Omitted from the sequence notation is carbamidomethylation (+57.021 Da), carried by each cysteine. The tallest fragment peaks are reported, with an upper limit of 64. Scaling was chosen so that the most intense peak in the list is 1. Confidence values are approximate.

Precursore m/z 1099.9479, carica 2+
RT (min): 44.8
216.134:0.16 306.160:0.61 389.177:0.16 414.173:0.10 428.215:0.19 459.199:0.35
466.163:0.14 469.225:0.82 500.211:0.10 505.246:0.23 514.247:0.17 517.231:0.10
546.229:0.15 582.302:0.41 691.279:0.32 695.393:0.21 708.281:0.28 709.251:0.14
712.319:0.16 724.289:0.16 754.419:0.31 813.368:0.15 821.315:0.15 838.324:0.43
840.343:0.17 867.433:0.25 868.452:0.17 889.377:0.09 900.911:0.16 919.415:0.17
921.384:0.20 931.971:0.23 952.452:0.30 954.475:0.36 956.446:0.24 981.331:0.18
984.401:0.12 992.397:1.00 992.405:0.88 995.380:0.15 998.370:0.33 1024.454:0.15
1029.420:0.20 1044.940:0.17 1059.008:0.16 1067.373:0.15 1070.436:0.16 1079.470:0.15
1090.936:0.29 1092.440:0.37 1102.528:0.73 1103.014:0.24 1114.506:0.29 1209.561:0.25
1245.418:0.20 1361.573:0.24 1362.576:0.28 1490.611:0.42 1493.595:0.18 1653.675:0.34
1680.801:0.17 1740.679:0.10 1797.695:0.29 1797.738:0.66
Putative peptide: NTWGSYECSCSGDLLYMR
Confidence: high, 99%
Mods: only the fixed ones
Molecular formula: C92H135N25O32S3
Intensity explained: 46%
Measured neutral mass: 2197.881 Da
Stretches of unproven order: N1-T2, G12-D13, M17-R18
Peak assignments:
y2: 306.160
b4: 459.199
y3: 469.225
b5: 546.229
y4: 582.302
b6-H2O: 691.279
y5: 695.393
b7-NH3: 821.315
y7: 867.433
y8: 954.475
b8-NH3: 981.331
y16²⁺: 992.405
b8: 998.370
p-H2O²⁺: 1090.936
y9: 1114.506
b10: 1245.418
y11: 1361.573
y11 13C: 1362.576
y12: 1490.611
y13: 1653.675
y14: 1740.679
y15: 1797.738

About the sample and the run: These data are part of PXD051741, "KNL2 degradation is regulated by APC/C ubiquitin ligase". This one is from Arabidopsis thaliana. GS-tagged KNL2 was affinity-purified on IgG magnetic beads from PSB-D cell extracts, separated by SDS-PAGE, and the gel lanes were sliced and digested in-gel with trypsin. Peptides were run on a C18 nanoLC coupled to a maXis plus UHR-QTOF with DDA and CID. The sample: extract: IgG bead affinity purification, in-gel tryptic digest. The digest was prepared with trypsin. Source instrument: maXis.